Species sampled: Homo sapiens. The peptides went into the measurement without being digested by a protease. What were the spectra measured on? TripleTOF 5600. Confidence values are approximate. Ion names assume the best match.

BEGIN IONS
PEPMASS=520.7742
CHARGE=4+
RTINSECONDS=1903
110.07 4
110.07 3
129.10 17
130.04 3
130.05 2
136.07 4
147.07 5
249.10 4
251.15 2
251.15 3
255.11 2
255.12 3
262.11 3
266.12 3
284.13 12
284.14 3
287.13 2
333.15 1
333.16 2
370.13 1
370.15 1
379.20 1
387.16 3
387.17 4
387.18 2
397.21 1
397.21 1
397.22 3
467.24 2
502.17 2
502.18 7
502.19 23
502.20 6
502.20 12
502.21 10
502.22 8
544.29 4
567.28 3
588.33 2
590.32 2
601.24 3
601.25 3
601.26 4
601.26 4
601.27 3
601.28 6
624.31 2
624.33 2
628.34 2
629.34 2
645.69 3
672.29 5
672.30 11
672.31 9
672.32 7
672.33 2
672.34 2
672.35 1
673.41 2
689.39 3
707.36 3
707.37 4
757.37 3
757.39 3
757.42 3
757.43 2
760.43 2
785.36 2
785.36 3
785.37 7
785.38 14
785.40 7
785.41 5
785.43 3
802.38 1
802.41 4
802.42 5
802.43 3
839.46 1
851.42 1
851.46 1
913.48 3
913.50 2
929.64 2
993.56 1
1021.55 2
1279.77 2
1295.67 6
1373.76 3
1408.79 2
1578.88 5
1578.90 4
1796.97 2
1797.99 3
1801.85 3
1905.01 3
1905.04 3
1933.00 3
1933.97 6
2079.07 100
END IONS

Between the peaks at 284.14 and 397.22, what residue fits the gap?
Difference 113.08, in line with leucine or isoleucine (L/I) (residue mass 113.08).

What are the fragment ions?
b4 (502.19), b7 (785.38), y10 (1295.67), b16 (1933.97), b6 (672.29), y13 (1578.88), y1 (147.07), y4 (544.29), b5 (601.26), internal RDD (387.17), y2 (284.14), a7 (757.39), b12 (1373.76), immonium H (110.07), y3 (397.22), b3 (387.16), b8 (913.48), b15 iso1 (1797.99), y5 (707.36), y11 (1408.79), b2-NH3 (255.11), internal NFA (333.16), b15 (1796.97), y1-NH3 (130.05), b3-NH3 (370.13)

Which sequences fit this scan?
1) DRDDVALKNFAKYFLHQ: almost certain, 99%

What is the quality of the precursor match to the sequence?
Against the calculated m/z of 520.7707, the error is +6.7 ppm.

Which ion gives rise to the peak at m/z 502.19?
For m/z 502.19, the assignment is b4: the first 4 residues (DRDD), charge 1+.

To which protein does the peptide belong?
Ferritin heavy chain (FTH1, P02794), residues 43 to 59.

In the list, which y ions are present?
y1, y2, y3, y4, y5, y10, y11 and y13.